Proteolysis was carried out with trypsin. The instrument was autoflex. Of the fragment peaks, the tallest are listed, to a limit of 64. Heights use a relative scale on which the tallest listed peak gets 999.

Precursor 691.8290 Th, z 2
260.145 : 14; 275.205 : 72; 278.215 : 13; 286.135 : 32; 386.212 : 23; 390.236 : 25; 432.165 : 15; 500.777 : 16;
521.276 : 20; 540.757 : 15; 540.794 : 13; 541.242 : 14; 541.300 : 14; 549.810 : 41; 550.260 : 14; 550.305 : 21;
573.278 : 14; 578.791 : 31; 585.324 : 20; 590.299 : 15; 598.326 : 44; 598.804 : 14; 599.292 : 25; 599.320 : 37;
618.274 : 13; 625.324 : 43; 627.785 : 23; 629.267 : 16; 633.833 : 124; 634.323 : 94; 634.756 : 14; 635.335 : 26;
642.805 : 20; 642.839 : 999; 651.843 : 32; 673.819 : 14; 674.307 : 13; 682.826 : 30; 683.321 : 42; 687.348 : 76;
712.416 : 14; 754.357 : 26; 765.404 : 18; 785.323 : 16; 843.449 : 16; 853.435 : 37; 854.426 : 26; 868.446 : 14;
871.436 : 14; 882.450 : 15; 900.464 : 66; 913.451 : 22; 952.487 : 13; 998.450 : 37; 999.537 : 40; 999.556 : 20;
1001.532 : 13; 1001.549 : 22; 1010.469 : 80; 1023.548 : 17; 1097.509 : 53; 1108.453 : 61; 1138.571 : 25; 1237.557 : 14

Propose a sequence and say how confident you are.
{"DAVVGRPS(+79.97)MDKK": "99%"}

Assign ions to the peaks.
  275.205 y_2
  286.135 b_3
  390.236 y_3
  521.276 y_4
  540.757 y_9-NH3 2+
  549.810 y_10-H3PO4 2+
  585.324 y_11-H3PO4 2+
  590.299 y_5-H3PO4
  598.326 b_6
  598.804 y_10 2+
  634.323 y_11 2+
  642.839 precursor-H3PO4 2+
  682.826 precursor-H2O 2+
  683.321 precursor-NH3 2+
  687.348 y_6-H3PO4
  785.323 y_6
  843.449 y_7-H3PO4
  900.464 y_8-H3PO4
  998.450 y_8
  999.537 y_9-H3PO4
  1010.469 b_10-H3PO4
  1097.509 y_9
  1108.453 b_10
  1138.571 b_11-H3PO4

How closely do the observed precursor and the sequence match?
That is an error of +0.7 ppm, since the calculated m/z is 691.8285.

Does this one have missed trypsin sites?
1 (after K11).

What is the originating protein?
Atlastin-3 (ATL3, Q6DD88), residues 528 to 539.